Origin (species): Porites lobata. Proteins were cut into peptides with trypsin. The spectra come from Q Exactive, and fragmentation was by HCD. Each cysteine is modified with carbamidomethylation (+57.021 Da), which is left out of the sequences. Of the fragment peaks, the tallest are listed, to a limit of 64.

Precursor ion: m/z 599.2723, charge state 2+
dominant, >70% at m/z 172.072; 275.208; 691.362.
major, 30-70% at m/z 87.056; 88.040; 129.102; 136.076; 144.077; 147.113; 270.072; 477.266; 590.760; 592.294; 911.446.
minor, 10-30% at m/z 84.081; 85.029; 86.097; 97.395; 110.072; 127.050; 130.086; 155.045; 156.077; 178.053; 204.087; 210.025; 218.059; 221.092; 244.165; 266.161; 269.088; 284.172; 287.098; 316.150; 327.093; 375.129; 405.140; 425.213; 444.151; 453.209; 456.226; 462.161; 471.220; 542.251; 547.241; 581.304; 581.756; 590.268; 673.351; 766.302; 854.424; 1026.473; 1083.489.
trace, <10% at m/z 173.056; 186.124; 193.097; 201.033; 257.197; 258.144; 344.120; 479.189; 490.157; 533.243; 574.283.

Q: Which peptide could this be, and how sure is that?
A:
* NGDGYVDSDKK (0.99)

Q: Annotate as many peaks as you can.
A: {"immonium K-NH3": 84.081, "a1": 87.056, "immonium D": 88.040, "y1-H2O": 129.102, "y1-NH3": 130.086, "immonium Y": 136.076, "a2": 144.077, "y1": 147.113, "b2-NH3": 155.045, "b2": 172.072, "internal GD": 173.056, "internal GY-CO": 193.097, "internal GY": 221.092, "y2-H2O": 257.197, "b3-H2O": 269.088, "b3-NH3": 270.072, "y2": 275.208, "b3": 287.098, "b4-NH3": 327.093, "b4": 344.120, "y8^2": 456.226, "y4": 477.266, "b5-NH3": 490.157, "y10-H2O^2": 533.243, "y10^2": 542.251, "y5-H2O": 574.283, "prec-H2O^2": 590.268, "prec-NH3^2": 590.760, "y5": 592.294, "y6-H2O": 673.351, "y6": 691.362, "y7": 854.424, "y8": 911.446, "y9": 1026.473, "y10": 1083.489}